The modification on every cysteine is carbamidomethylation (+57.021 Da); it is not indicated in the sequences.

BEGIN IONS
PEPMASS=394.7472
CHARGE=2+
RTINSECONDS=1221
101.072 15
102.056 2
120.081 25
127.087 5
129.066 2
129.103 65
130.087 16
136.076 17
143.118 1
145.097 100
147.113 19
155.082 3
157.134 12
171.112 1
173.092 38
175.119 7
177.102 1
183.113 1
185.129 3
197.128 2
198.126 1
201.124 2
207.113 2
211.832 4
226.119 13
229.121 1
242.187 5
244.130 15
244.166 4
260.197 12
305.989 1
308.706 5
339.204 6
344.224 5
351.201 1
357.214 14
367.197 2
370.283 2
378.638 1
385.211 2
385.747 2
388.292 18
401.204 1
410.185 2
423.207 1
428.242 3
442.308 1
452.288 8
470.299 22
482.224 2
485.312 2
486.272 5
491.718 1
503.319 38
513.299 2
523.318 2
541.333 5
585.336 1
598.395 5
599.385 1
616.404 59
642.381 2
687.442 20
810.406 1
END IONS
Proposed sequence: TAIDKLK (99%)
PTMs: none | Formula: C35H65N9O11 | Backbone bonds with an ion: 6 of 6 | Taxon: Clostridioides difficile | Precursor neutral mass: 787.480 Da | Stretches of unproven order: none
Marked peaks: y1-H2O 129.103 | y1-NH3 130.087 | a2 145.097 | y1 147.113 | b2-H2O 155.082 | int. AI-CO 157.134 | b2 173.092 | int. AI 185.129 | int. ID-CO 201.124 | int. ID 229.121 | y2-H2O 242.187 | int. DK 244.130 | y2 260.197 | y5++ 308.706 | y6++ 344.224 | int. IDK 357.214 | y3-H2O 370.283 | precursor-H2O++ 385.747 | y3 388.292 | b4 401.204 | int. IDKL 470.299 | y4-H2O 485.312 | y4 503.319 | y5-H2O 598.395 | y5 616.404 | b6 642.381 | y6 687.442

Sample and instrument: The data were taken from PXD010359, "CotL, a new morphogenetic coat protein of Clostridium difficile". Sample source (organism): Clostridioides difficile 630. Experimental condition: strain: 630; material: spores; extract: total spore proteins, urea 8 M. The sample was digested using trypsin. Acquisition details: instrument Q Exactive HF, fragmentation HCD.